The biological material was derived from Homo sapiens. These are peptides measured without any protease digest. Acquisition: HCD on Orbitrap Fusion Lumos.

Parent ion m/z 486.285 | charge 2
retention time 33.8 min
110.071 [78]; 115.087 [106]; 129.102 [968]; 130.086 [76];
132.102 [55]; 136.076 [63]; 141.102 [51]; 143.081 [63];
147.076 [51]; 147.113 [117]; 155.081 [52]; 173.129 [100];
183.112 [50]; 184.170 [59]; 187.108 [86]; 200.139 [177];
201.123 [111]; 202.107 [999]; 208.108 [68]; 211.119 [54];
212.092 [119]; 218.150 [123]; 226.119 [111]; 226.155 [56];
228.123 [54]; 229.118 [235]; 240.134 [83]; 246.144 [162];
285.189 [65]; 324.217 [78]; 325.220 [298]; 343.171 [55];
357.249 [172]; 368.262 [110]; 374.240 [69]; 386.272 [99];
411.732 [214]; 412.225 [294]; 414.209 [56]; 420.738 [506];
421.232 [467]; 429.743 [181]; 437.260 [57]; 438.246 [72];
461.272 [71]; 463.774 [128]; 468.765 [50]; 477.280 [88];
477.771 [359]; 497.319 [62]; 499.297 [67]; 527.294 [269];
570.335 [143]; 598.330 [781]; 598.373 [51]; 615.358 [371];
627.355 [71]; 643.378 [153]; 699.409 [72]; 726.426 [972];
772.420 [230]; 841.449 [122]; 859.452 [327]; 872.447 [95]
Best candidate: ARDALAKNL - tentative, 60%; or ARDALAKNI - doubtful, 35%
These differ only by I and L, which have the same mass.
Precursor neutral mass: 970.555 Da
Identified fragments (first sequence):
- 132.102: y1
- 211.119: b2-17
- 229.118: y2-17
- 246.144: y2
- 343.171: b3
- 374.240: y3
- 411.732: b8-18(2+)
- 412.225: b8-17(2+)
- 414.209: b4
- 420.738: b8(2+)
- 477.280: p-18(2+)
- 477.771: p-17(2+)
- 499.297: a5
- 527.294: b5
- 570.335: a6
- 598.330: b6
- 726.426: b7